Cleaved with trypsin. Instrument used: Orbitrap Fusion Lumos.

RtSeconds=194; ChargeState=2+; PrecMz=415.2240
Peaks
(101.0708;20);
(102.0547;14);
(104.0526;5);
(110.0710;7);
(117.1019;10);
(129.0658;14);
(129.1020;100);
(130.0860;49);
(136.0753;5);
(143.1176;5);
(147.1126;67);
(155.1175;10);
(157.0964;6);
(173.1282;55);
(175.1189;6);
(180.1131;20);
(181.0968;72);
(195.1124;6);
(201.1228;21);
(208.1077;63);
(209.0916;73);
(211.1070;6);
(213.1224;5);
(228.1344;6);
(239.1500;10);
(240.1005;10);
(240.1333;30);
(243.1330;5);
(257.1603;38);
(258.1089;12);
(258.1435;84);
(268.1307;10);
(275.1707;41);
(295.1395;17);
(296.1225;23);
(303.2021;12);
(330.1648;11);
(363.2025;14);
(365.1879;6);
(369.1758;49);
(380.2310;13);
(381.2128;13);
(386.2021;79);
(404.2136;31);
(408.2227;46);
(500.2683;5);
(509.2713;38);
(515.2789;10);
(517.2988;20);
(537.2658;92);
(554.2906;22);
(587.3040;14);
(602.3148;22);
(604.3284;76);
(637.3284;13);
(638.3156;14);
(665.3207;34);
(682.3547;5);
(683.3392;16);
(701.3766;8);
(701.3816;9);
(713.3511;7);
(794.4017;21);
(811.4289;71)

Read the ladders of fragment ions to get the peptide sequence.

Precursor m/z 415.2240 at 2+ works out to 828.433 Da neutral mass.

y-ion series, C-terminus onward, starting at 19.018 (water plus a proton):
y1 147.1126: +128.0948 = K
y2 275.1707: +128.0581 = Q
y3 404.2136: +129.0429 = E
y4 517.2988: +113.0852 = L/I
y5 604.3284: +87.0296 = S
y6 701.3816: +97.0532 = P
The gap from the last y ion to the whole peptide (MH+) is 128.06, which corresponds to Q

The match is QPSLEQK (calculated mass 828.434 Da). Note that the steps do not separate L from I.

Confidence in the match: secure, 99%
Peaks accounted for: 101.0708 a1 | 102.0547 imm(E) | 129.1020 y1-H2O | 130.0860 y1-NH3 | 147.1126 y1 | 173.1282 internal-SL-CO | 201.1228 internal-SL | 208.1077 b2-H2O | 209.0916 b2-NH3 | 243.1330 internal-LE | 257.1603 y2-H2O | 258.1089 internal-EQ | 258.1435 y2-NH3 | 275.1707 y2 | 295.1395 b3-H2O | 296.1225 b3-NH3 | 330.1648 internal-SLE | 386.2021 y3-H2O | 404.2136 y3 | 408.2227 b4-H2O | 500.2683 y4-NH3 | 517.2988 y4 | 537.2658 b5-H2O | 587.3040 y5-NH3 | 604.3284 y5 | 665.3207 b6-H2O | 683.3392 b6 | 701.3816 y6